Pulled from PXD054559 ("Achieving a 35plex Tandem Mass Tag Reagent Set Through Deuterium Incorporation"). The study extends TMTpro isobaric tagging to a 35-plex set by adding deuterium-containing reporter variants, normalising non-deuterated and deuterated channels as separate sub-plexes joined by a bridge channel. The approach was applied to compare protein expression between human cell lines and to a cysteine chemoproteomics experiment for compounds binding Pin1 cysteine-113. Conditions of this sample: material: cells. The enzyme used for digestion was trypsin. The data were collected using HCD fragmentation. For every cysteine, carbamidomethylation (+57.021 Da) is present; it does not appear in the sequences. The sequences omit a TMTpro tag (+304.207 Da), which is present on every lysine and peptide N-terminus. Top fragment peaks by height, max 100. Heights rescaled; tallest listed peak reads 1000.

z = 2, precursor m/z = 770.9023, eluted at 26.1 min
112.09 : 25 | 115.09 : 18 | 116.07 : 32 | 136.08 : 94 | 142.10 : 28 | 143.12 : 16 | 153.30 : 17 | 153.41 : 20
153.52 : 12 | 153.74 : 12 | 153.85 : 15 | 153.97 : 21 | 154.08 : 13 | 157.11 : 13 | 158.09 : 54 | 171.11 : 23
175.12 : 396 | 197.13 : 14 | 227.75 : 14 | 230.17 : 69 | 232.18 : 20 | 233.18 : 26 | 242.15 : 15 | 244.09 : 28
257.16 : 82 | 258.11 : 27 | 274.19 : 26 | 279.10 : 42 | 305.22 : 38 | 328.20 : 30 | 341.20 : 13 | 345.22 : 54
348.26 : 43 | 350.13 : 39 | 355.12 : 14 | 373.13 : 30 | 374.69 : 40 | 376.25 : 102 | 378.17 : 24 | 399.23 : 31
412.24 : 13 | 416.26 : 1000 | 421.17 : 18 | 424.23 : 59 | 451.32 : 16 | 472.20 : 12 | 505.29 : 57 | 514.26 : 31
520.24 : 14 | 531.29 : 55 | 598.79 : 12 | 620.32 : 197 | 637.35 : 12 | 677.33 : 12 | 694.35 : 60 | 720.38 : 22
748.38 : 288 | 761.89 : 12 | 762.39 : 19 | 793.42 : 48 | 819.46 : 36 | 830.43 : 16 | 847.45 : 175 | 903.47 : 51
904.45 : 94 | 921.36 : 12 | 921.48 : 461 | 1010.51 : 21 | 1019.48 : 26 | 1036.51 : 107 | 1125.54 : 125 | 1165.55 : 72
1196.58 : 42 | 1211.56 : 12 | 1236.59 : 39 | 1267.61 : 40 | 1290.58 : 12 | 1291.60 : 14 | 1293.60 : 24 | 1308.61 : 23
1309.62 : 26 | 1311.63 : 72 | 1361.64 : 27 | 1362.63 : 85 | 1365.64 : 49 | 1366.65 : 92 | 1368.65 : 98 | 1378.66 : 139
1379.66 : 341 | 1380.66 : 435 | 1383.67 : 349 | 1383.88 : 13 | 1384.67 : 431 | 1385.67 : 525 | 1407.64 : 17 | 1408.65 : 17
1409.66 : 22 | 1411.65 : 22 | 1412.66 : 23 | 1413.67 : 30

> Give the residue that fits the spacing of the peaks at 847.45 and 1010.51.
Difference 163.06, in line with tyrosine (Y) (residue mass 163.06).

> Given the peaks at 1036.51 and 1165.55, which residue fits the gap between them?
Difference 129.04, in line with glutamate (E) (residue mass 129.04).

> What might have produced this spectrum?
1. AEDQVYDAAVR	99%

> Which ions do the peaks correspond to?
Imm-R-NH3	112.09
Imm-Y	136.08
int. AV-CO	143.12
y1-H2O	157.11
y1-NH3	158.09
int. AV	171.11
y1	175.12
int. AAV	242.15
int. DQ	244.09
y2-NH3	257.16
int. DAA	258.11
y2	274.19
int. YD	279.10
intact tag	305.22
y3-NH3	328.20
y3	345.22
a1	348.26
int. YDA	350.13
int. EDQ-H2O	355.12
int. EDQ	373.13
b1	376.25
int. VYD	378.17
y4-NH3	399.23
y4	416.26
int. YDAA	421.17
int. EDQV	472.20
b2	505.29
y5-NH3	514.26
y5	531.29
b3	620.32
y6-NH3	677.33
y6	694.35
a4	720.38
b4	748.38
prec-H2O(2+)	761.89
prec-NH3(2+)	762.39
y7	793.42
a5	819.46
b5-NH3	830.43
b5	847.45
y8-H2O	903.47
y8-NH3	904.45
y8	921.48
b6	1010.51
y9-NH3	1019.48
y9	1036.51
b7	1125.54
y10	1165.55
b8	1196.58
b9	1267.61

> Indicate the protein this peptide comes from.
Kelch-like protein 7 (KLHL7, Q8IXQ5), residues 203 to 213.

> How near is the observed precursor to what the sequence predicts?
The calculated value is m/z 770.9000, and the resulting error is +3.0 ppm.

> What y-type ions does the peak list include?
y1, y2, y3, y4, y5, y6, y7, y8, y9 and y10.

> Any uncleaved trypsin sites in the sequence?
None.